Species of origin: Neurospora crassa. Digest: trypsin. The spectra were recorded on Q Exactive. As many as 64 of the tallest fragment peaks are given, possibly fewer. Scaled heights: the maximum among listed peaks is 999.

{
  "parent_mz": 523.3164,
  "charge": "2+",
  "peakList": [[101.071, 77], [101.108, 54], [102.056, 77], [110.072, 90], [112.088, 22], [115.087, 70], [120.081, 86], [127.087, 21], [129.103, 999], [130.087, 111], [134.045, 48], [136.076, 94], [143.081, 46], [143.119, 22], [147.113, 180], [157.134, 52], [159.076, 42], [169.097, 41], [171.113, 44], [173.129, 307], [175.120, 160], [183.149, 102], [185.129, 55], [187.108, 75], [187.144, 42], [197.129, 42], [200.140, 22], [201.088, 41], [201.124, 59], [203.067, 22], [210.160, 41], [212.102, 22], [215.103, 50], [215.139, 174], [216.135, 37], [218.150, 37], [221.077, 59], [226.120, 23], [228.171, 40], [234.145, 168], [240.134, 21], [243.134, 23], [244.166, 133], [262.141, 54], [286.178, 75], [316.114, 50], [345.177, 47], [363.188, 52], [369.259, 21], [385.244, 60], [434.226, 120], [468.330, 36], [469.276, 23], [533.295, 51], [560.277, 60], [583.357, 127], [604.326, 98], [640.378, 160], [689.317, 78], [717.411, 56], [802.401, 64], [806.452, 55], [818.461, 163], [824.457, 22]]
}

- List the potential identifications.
  KVTLAVAESK
Conf.: 99%

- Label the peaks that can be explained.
  101.108 a1
102.056 Imm-E
129.103 y1-H2O
130.087 y1-NH3
147.113 y1
210.160 b2-H2O
216.135 y2-H2O
228.171 b2
234.145 y2
286.178 TLA internal
345.177 y3-H2O
363.188 y3
385.244 VTLA internal
434.226 y4
533.295 y5
604.326 y6
717.411 y7
818.461 y8

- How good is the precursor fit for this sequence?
  The m/z calculates to 523.3162, so the error is +0.3 ppm.